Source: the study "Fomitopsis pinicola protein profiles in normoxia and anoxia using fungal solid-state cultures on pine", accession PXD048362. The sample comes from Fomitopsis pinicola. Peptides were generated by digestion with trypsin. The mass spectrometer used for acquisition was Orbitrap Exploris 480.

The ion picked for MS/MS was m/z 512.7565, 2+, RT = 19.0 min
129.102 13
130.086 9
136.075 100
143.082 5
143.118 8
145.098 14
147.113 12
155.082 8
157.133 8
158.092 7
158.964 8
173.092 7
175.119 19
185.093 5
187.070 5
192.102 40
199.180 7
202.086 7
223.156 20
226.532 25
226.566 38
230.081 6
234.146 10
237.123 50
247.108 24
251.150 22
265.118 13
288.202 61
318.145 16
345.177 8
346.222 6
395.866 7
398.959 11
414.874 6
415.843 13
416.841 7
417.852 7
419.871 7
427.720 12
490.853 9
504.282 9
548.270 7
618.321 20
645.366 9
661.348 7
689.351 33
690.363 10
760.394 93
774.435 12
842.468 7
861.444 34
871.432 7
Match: YTAANTDIR
Probability: 0.99
PTMs: none; Chemical formula: C43H69N13O16; Bond coverage: 7 of 8; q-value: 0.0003; From protein: Amine oxidase (FOMPIDRAFT_102040, S8EXF9); Neutral mass: 1023.498 Da; Stretches of unproven order: T6-D7
Annotation:
129.102 13 none
130.086 9 none
136.075 100 imm. Y
143.082 5 internal-AA
143.118 8 none
145.098 14 internal-TA-28
147.113 12 none
155.082 8 internal-TA-18
157.133 8 none
158.092 7 y1-17
158.964 8 none
173.092 7 internal-TA
175.119 19 y1
185.093 5 none
187.070 5 none
192.102 40 none
199.180 7 none
202.086 7 none
223.156 20 none
226.532 25 none
226.566 38 none
230.081 6 none
234.146 10 none
237.123 50 a2
247.108 24 b2-18
251.150 22 none
265.118 13 b2
288.202 61 y2
318.145 16 b3-18
345.177 8 y6^2
346.222 6 none
395.866 7 none
398.959 11 none
414.874 6 none
415.843 13 none
416.841 7 none
417.852 7 none
419.871 7 none
427.720 12 none
490.853 9 none
504.282 9 y4
548.270 7 none
618.321 20 y5
645.366 9 none
661.348 7 none
689.351 33 y6
690.363 10 none
760.394 93 y7
774.435 12 none
842.468 7 none
861.444 34 y8
871.432 7 none